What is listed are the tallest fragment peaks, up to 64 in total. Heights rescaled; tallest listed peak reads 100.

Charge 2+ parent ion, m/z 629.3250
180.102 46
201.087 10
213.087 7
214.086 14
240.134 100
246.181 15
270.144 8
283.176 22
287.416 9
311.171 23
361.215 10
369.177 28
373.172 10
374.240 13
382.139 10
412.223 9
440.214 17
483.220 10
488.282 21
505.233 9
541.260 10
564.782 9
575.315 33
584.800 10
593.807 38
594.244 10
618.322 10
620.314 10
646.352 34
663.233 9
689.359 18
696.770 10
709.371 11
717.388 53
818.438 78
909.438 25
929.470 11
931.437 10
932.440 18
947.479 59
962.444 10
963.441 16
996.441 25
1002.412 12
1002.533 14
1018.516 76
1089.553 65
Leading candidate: APAAETAASNGAVK
Probability correct: 0.99
PTMs: none
Monoisotopic mass: 1256.6361 Da
Mass error: -0.5 ppm
Cleavages seen: 11 of 13
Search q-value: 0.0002
Protein match: Phosphate-binding protein (CT0895, Q8KDZ9)
Protein's organism: Chlorobaculum tepidum
Observed mass: 1256.635 Da
Cleavage: one end was not made by the enzyme
Peaks accounted for: 201.09 [internal AE] | 240.13 [b3] | 246.18 [y2] | 283.18 [a4] | 311.17 [b4] | 369.18 [internal PAAE] | 373.17 [internal AAET] | 374.24 [y4] | 440.21 [b5] | 488.28 [y5] | 541.26 [b6] | 575.32 [y6] | 584.80 [y13-H2O++] | 593.81 [y13++] | 620.31 [precursor-H2O++] | 646.35 [y7] | 717.39 [y8] | 818.44 [y9] | 929.47 [y10-H2O] | 947.48 [y10] | 1018.52 [y11] | 1089.55 [y12]

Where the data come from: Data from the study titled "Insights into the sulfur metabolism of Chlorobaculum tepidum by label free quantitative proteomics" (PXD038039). organism=Chlorobaculum tepidum TLS. Lysis in S-TRAP buffer, TCEP/IAA, S-TRAP digestion, C18 desalting; nanoLC (C18, 45 min gradient for globules, 180 min for cells) on Orbitrap Fusion Lumos, DDA, HCD. The sample: material: whole cell lysate; time: 40 hours post incubation. Proteolysis: trypsin. The fragments were produced by HCD.